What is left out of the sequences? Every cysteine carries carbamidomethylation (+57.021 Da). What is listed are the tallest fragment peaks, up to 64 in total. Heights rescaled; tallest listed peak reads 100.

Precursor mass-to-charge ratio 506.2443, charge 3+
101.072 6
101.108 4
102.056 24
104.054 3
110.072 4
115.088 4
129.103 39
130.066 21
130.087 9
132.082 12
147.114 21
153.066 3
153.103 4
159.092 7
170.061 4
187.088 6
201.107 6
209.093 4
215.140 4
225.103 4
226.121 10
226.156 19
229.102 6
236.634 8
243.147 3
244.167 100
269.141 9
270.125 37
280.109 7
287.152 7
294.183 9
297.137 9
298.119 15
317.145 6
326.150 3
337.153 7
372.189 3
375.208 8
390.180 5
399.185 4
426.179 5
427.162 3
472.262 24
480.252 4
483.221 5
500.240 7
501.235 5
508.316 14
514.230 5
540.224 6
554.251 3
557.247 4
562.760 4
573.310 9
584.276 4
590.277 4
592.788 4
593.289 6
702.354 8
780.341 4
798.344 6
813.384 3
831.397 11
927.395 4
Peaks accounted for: 101.072 a1+ | 101.108 K immonium | 102.056 E immonium | 104.054 M immonium | 129.103 y1-H2O+ | 130.087 y1-NH3+ | 147.114 y1+ | 159.092 W immonium | 201.107 internal-PM-CO | 226.156 y2-H2O+ | 229.102 internal-PM | 236.634 y4++ | 243.147 internal-NK | 244.167 y2+ | 287.152 a2+ | 297.137 b2-H2O+ | 298.119 b2-NH3+ | 372.189 internal-ENK | 375.208 y3+ | 399.185 b6-H2O++ | 426.179 b3-H2O+ | 427.162 b3-NH3+ | 472.262 y4+ | 480.252 y8++ | 500.240 precursor-H2O+++ | 501.235 internal-ENKE | 514.230 b8-H2O++ | 540.224 b4-H2O+ | 562.760 b9-H2O++ | 573.310 y5+ | 592.788 y10-H2O++ | 593.289 y10-H2O++ M+1 | 702.354 y6+ | 798.344 b6-NH3+ | 813.384 y7-H2O+ | 831.397 y7+ | 927.395 b7-NH3+
Leading candidate: QWENKEETPMPK [0.99]
PTMs: none | Formula: C66H101N17O22S | Bonds covered: 8 of 11 | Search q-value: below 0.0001 | Protein: NADH-ubiquinone oxidoreductase (CAALFM_CR02620CA, Q5A222) | Location: 13-24 | Organism: Candida albicans

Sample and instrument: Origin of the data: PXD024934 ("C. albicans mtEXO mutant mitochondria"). The specimen is from Candida albicans. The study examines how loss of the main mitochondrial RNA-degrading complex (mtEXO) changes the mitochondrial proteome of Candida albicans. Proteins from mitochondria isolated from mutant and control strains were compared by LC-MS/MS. enzyme=trypsin. Fragmentation was carried out by HCD, with LTQ Orbitrap Elite as the instrument.